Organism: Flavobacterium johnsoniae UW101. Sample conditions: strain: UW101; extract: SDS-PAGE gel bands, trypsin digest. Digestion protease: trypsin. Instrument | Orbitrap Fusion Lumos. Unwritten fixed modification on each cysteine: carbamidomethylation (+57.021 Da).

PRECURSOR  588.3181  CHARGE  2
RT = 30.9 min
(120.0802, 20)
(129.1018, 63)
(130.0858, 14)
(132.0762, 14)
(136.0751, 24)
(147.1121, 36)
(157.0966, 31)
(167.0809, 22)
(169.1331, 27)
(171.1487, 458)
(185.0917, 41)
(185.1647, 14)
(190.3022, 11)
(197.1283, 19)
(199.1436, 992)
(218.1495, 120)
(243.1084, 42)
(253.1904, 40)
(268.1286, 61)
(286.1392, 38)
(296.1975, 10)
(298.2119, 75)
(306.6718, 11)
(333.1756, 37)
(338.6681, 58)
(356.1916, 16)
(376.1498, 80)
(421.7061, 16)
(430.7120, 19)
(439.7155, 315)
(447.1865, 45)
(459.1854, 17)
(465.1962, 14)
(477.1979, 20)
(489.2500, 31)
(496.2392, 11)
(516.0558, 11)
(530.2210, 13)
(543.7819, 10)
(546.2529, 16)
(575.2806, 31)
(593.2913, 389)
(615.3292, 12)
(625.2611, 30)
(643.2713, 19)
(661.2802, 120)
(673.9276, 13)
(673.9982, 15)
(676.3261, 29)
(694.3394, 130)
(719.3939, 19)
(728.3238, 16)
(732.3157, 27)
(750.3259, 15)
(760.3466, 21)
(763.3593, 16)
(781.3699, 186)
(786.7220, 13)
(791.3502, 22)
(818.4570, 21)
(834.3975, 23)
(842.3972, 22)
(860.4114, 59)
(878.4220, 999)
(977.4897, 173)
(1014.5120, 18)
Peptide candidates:
* VVVPSTPYDAK: firm, 99%
Modifications: none
Molecular formula: C54H86N12O17
Theoretical neutral mass: 1174.6234 Da
Precursor error: -1.5 ppm
Explained intensity: 90%
Bonds covered: 9 of 10
From protein: Transketolase, central region (Fjoh_1475, A5FJW2)
Residues: 145-155
Peak labels: [(129.1018, "y1-18"), (130.0858, "y1-17"), (136.0751, "Imm-Y"), (147.1121, "y1"), (157.0966, "int. PS-28"), (167.0809, "int. PS-18"), (169.1331, "int. VP-28"), (171.1487, "a2"), (185.0917, "int. PS"), (197.1283, "int. VP"), (199.1436, "b2"), (218.1495, "y2"), (268.1286, "int. PST-18"), (286.1392, "int. PST"), (296.1975, "int. VVP"), (298.2119, "b3"), (333.1756, "y3"), (338.6681, "y6-18(2+)"), (376.1498, "int. PYD"), (430.7120, "y8-18(2+)"), (439.7155, "y8(2+)"), (447.1865, "int. PYDA"), (477.1979, "int. TPYD"), (489.2500, "y9(2+)"), (496.2392, "y4"), (546.2529, "int. PSTPY"), (575.2806, "y5-18"), (593.2913, "y5"), (661.2802, "int. PSTPYD"), (676.3261, "y6-18"), (694.3394, "y6"), (763.3593, "y7-18"), (781.3699, "y7"), (860.4114, "y8-18"), (878.4220, "y8"), (977.4897, "y9")]